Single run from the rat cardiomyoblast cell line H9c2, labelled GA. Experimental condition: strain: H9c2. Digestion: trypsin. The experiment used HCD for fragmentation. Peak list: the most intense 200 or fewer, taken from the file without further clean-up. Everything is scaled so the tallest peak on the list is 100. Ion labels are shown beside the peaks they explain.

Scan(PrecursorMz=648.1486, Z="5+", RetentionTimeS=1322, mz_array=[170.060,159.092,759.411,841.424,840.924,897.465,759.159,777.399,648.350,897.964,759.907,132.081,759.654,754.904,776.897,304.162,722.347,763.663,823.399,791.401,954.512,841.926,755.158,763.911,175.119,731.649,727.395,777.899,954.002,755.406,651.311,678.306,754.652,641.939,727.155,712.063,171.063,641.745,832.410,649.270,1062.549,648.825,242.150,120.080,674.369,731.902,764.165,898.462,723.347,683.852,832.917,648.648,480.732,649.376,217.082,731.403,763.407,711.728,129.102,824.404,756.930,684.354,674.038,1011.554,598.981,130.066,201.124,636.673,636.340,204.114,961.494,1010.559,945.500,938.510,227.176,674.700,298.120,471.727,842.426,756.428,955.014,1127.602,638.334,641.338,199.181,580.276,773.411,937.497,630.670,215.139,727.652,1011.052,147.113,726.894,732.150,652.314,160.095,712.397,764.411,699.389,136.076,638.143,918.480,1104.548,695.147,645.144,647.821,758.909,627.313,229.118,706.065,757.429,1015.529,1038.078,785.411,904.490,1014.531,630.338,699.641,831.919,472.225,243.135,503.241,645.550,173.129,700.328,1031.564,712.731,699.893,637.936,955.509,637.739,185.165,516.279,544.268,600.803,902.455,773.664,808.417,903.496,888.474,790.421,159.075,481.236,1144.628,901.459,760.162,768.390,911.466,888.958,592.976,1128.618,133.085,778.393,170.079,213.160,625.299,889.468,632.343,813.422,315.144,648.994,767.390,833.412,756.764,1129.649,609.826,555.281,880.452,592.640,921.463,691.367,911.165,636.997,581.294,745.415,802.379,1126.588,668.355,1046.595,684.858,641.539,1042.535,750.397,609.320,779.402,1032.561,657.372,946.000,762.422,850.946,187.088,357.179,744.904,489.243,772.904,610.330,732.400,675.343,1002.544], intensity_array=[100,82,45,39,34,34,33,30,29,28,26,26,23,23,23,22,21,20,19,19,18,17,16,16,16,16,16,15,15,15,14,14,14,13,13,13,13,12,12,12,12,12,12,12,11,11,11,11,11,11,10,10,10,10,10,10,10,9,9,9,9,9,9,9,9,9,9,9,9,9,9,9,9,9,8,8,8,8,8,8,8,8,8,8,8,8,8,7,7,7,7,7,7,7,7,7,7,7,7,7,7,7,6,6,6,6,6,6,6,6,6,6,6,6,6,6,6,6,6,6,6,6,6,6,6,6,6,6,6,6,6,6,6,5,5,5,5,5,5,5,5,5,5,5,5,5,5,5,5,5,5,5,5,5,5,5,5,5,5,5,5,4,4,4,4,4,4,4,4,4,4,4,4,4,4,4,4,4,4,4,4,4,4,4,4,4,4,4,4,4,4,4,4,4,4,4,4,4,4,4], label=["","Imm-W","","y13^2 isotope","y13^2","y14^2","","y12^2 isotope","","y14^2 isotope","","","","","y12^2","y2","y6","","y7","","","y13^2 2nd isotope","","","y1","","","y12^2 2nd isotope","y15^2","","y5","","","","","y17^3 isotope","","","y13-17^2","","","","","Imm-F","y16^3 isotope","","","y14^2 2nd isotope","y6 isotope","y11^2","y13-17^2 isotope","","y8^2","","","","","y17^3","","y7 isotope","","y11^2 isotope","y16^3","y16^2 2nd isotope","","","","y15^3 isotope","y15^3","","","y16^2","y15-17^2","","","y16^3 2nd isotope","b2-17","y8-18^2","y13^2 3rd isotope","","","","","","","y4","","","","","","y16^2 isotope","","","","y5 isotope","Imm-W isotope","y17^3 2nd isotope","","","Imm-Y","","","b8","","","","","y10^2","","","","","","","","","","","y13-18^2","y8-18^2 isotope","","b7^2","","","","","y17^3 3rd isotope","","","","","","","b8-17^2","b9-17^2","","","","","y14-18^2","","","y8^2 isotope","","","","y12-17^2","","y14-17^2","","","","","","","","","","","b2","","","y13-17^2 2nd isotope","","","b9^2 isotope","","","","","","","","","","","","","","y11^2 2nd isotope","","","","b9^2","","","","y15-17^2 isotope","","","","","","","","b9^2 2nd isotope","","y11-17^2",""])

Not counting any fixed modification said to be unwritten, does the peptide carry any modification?
Modifications to report: none.

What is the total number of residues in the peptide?
25 amino acid residues.

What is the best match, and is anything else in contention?
WQEYRELVLLLLQWIRHHTAAFEER (almost certain, 99%)

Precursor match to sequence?
The mass error is +0.7 ppm, as the calculated m/z is 648.1481.

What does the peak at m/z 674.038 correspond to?
The ion y16^3 gives the peak at m/z 674.038; it corresponds to the last 16 residues (LLLQWIRHHTAAFEER), charge 3+.

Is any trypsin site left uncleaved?
Count: 2. Location: after R5 and R16.

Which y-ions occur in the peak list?
y1, y2, y4, y5, y6, y7, y8, y10, y11, y12, y13, y14, y15, y16 and y17.